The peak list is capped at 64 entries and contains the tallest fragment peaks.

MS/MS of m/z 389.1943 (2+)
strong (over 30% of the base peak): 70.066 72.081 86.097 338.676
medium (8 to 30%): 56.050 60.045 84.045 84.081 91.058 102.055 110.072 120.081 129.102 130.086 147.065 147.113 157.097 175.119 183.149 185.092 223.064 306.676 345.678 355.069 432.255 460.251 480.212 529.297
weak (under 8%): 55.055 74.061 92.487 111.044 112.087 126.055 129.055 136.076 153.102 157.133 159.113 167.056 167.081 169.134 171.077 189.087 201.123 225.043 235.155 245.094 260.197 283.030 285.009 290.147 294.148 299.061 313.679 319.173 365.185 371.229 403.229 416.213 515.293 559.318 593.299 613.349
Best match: SPLDAM[Oxidation]K [almost certain]
Molecular formula: C32H56N8O12S; Calculated mass: 776.3738 Da; Intensity explained: 45%; Bond coverage: 6 of 6; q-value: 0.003; Protein's organism: Sparus aurata; Measured neutral mass: 776.374 Da; Order taken from the database: none
Peaks accounted for: 60.045 = a1 | 70.066 = immonium P | 84.081 = immonium K-NH3 | 86.097 = immonium L/I | 129.102 = y1-H2O | 130.086 = y1-NH3 | 147.113 = y1 | 157.097 = a2 | 167.081 = b2-H2O | 185.092 = b2 | 294.148 = y2 | 313.679 = y6-CH4SO^2+ | 345.678 = y6^2+ | 365.185 = y3 | 416.213 = y4-CH4SO | 480.212 = y4 | 529.297 = y5-CH4SO | 593.299 = y5

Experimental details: Sample species: Sparus aurata. The protein sample was treated with trypsin for digestion. MS instrument: Q Exactive.